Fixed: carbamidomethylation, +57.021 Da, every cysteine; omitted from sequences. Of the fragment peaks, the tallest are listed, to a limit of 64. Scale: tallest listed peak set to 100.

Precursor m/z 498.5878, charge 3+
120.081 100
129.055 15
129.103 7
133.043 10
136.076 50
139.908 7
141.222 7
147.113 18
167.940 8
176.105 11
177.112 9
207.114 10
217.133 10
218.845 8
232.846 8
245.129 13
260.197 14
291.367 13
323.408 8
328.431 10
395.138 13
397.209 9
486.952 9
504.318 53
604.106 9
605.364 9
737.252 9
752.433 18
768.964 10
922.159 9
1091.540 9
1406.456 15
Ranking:
1) AYCFSIFTPFLK, probability 99%
Molecular formula: C74H104N14O17S
Precursor error: -0.6 ppm
Cleavages seen: 6 of 11
Protein's organism: Trypanosoma brucei
Measured neutral mass: 1492.742 Da
Order taken from the database: A1-C3, F4-I6, P9-F10
Labelled peaks:
immonium F 120.081
y4 504.318
immonium Y 136.076
y6 752.433
y1 147.113
y2 260.197
int(PF) 245.129
b3 395.138
a2 207.114
int(PF-CO) 217.133
immonium C(cam) 133.043
y5 605.364
y1-H2O 129.103

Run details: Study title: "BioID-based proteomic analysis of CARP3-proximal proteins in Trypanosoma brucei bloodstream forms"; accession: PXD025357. The biological source of the sample is Trypanosoma brucei. Enzyme used for proteolysis: trypsin. Instrument for these spectra: Q Exactive. These are deconvoluted peaks, so an ion of higher charge, the precursor included, can appear at its 1+ m/z.